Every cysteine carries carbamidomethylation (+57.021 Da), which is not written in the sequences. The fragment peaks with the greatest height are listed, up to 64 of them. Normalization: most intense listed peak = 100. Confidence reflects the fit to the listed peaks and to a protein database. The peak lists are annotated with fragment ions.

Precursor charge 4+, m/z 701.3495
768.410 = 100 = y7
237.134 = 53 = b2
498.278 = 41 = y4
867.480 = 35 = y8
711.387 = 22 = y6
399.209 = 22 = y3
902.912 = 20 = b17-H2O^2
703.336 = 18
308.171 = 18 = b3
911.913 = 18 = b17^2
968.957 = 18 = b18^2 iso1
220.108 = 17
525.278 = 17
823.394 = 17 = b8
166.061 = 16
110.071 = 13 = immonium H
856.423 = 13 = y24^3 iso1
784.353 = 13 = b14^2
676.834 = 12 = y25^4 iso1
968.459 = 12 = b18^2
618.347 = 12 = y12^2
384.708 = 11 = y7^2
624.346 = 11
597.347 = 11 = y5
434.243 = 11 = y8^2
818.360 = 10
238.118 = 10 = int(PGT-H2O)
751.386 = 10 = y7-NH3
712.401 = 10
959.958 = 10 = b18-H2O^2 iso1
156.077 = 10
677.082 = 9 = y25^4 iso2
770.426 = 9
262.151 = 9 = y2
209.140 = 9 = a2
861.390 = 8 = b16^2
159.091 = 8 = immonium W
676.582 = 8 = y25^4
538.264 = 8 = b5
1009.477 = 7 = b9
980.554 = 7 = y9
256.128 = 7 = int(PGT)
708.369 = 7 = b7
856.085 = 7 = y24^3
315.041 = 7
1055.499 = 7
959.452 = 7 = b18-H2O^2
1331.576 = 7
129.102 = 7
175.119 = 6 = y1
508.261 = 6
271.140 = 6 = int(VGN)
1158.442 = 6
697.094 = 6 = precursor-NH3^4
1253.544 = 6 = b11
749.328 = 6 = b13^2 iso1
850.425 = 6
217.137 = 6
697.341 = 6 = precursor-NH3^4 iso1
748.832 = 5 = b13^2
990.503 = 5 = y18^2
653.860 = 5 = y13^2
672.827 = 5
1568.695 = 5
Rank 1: VHATEGLDWEDKDAPGTLVGNVVHSR
Reliability: 99%
Elemental formula: C121H188N36O41 | Calculated monoisotopic mass: 2801.3733 Da | Precursor mass error: -1.6 ppm | Intensity explained: 79% | Bonds covered: 20 of 25

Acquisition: Organism of origin: Homo sapiens. Fragmentation: HCD.